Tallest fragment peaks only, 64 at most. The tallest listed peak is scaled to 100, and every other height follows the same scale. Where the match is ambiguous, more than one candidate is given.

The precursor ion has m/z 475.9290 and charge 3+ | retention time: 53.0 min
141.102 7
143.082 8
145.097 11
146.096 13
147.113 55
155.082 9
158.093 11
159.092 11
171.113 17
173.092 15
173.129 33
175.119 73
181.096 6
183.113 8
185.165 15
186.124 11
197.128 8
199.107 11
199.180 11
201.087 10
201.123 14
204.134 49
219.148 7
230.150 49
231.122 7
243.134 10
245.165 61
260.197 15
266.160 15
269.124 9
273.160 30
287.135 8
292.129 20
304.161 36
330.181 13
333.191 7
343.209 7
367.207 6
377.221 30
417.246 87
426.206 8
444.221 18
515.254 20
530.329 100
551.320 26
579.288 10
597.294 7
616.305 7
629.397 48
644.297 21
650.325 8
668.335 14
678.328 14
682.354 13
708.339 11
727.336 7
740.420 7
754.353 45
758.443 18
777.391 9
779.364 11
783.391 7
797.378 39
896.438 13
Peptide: KHTETAEVLLER
Estimated probability: 99%
PTMs: none
Precursor mass error: +2.0 ppm
Share of listed intensity explained: 39%
Bond coverage: 9 of 11
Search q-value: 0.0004
Protein match: 3-hydroxyisobutyryl-CoA hydrolase, mitochondrial (Hibch, Q5XIE6)
Observed mass: 1424.765 Da
Residues whose order the peaks leave open: K1-H2, E4-T5
Peak assignments:
175.119: y1+
304.161: y2+
417.246: y3+
530.329: y4+
629.397: y5+
758.443: y6+
266.160: b2+
367.207: b3+
597.294: b5+
668.335: b6+
797.378: b7+
896.438: b8+
158.093: y1-NH3+
287.135: y2-NH3+
740.420: y6-H2O+
579.288: b5-H2O+
650.325: b6-H2O+
779.364: b7-H2O+

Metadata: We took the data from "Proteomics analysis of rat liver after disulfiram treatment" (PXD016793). Sample from Rattus norvegicus. Recorded for this sample: strain: Sprague-Dawley; material: liver; treatment: none (standard diet alone); dose: 0 mg/kg body weight; medium: standard diet; time: 12 weeks. Digestion of the proteins employed trypsin. These are HCD spectra acquired on Q Exactive.